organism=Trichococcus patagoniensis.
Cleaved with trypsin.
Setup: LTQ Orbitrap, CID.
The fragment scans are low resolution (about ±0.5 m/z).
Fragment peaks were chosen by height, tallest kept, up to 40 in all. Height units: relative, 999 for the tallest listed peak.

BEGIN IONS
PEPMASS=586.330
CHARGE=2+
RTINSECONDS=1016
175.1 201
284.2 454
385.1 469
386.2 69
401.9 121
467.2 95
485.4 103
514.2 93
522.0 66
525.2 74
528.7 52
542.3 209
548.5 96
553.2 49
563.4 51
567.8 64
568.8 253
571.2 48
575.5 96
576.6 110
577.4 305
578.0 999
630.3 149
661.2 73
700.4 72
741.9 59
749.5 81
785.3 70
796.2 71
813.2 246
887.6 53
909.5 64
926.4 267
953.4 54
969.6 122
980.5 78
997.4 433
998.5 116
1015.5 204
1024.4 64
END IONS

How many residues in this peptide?
Residues: 10.

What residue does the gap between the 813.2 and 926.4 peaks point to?
gap=113.2; residue=leucine or isoleucine (L/I); residue mass=113.1

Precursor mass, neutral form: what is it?
Taking the proton mass 1.00728 off the m/z and then multiplying by 2 gives 1170.645 Da.

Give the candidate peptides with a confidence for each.
RQQEASLLAR, 99%

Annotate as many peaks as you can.
y1: 175.1
y6: 630.3
y8: 887.6
y9: 1015.5
b4: 542.3
b6: 700.4
b7: 813.2
b8: 926.4
b9: 997.4
b4-NH3: 525.2
b7-NH3: 796.2
b8-NH3: 909.5
b9-NH3: 980.5
a3: 385.1
a4: 514.2
a7: 785.3
parent-H2O^2: 577.4
b9 iso1: 998.5